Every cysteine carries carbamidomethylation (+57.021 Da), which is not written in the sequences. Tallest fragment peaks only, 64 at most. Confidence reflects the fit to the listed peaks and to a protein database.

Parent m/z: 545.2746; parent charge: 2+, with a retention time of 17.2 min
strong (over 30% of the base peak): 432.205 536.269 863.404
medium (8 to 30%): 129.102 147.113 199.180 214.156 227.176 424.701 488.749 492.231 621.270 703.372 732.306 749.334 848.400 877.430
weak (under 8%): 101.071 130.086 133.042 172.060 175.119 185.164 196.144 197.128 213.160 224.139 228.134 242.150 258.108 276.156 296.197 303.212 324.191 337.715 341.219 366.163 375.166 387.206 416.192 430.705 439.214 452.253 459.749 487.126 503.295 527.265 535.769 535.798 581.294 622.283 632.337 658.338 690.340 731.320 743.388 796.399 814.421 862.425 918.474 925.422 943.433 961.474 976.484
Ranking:
  QLVQESEEK, 99%
Modifications: none
Formula: C45H76N12O19
Precursor error: -0.3 ppm
Backbone bonds with an ion: 7 of 8
Neutral mass: 1088.535 Da
Order not shown by the fragments: S6-E7
Annotation: 536.269 (precursor-H2O^2) | 848.400 (y7) | 749.334 (y6) | 621.270 (y5) | 732.306 (y6-NH3) | 214.156 (a2) | 492.231 (y4) | 424.701 (y7^2) | 147.113 (y1) | 129.102 (y1-H2O) | 242.150 (b2) | 341.219 (b3) | 324.191 (b3-NH3) | 276.156 (y2) | 185.164 (internal-LV-CO) | 228.134 (internal-VQ) | 961.474 (y8) | 416.192 (y7-NH3^2) | 925.422 (b8-H2O) | 731.320 (y6-H2O) | 366.163 (y6-H2O^2) | 213.160 (internal-LV) | 452.253 (b4-NH3) | 224.139 (b2-H2O) | 375.166 (y6^2) | 943.433 (b8) | 101.071 (a1) | 581.294 (b5-NH3) | 258.108 (internal-QE) | 130.086 (y1-NH3)

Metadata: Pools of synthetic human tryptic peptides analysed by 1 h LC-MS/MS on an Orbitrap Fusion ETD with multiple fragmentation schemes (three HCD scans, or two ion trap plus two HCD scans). Experimental condition: run type: standard. The fragments were produced by HCD. Origin: chemical peptide synthesis.